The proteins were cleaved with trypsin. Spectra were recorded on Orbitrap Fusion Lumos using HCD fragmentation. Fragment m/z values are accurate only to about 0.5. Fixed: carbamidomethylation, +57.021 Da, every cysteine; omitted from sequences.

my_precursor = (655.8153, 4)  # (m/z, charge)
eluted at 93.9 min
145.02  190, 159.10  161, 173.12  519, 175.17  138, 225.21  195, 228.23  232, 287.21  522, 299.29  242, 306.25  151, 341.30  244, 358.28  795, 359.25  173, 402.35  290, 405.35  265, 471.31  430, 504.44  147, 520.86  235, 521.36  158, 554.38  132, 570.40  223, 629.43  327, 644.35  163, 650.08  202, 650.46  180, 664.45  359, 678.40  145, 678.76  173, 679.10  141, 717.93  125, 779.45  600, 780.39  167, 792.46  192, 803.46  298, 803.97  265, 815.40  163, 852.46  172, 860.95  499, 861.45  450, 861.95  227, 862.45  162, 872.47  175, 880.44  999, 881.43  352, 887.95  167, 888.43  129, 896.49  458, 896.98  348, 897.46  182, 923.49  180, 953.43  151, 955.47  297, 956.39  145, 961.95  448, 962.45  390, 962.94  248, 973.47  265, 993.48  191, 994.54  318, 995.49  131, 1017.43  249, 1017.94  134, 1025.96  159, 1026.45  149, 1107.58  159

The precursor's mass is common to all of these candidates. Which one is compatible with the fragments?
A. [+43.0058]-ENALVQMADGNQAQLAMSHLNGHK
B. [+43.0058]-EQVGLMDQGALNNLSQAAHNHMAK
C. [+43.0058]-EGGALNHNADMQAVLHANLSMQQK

Option A. Per candidate, the matched b and y ions number 18 for A, 6 for B and 6 for C.

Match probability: 0.90
Peak labels: 341.30 y3 | 228.23 y4++ | 792.46 y7 | 923.49 y8 | 994.54 y9 | 1107.58 y10 | 554.38 y10++ | 717.93 y13++ | 803.46 y15++ | 860.95 y16++ | 896.49 y17++ | 961.95 y18++ | 1025.96 y19++ | 173.12 b1 | 287.21 b2 | 358.28 b3 | 471.31 b4 | 570.40 b5 | 872.47 a8 | 359.25 b3 isotope | 995.49 y9 isotope